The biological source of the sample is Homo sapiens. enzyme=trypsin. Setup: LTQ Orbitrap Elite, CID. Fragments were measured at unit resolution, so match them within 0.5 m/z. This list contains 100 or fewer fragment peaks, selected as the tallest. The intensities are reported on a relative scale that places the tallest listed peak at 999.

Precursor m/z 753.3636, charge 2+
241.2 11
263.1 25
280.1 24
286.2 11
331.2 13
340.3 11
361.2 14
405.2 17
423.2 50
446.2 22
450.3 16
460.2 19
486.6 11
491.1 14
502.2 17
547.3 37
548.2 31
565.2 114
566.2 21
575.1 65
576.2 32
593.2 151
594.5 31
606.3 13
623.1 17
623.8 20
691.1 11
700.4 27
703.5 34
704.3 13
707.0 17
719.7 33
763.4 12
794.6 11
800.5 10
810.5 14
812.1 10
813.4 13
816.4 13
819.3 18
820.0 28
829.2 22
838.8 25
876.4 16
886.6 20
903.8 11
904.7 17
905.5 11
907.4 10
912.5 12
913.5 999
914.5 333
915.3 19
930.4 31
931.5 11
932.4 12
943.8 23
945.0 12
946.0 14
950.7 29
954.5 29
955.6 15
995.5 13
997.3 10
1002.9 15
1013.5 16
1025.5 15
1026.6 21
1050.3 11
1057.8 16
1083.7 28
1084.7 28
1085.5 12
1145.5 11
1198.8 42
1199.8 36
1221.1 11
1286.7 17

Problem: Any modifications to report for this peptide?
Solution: Yes, modified as follows: carbamidomethylation on C1.

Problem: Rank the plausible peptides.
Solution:
1. C(+57.02)FDGLPLQDVWR (firm)

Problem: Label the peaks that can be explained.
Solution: y7 at 913.5, y7 iso1 at 914.5, b5 at 593.2, a5 at 565.2, b3 at 423.2, y10 at 1198.8, y10 iso1 at 1199.8, y5 at 703.5, y9 at 1083.7, a2 at 280.1, y8 at 1026.6, y5 iso1 at 704.3

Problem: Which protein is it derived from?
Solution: Plasma kallikrein (KLKB1, P03952), residues 435 to 446.

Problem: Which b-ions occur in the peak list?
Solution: b3 and b5.

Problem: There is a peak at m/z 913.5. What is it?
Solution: The peak at m/z 913.5 is the ion y7, which here means the last 7 residues (PLQDVWR), charge 1+.

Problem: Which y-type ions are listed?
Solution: y5, y7, y8, y9 and y10.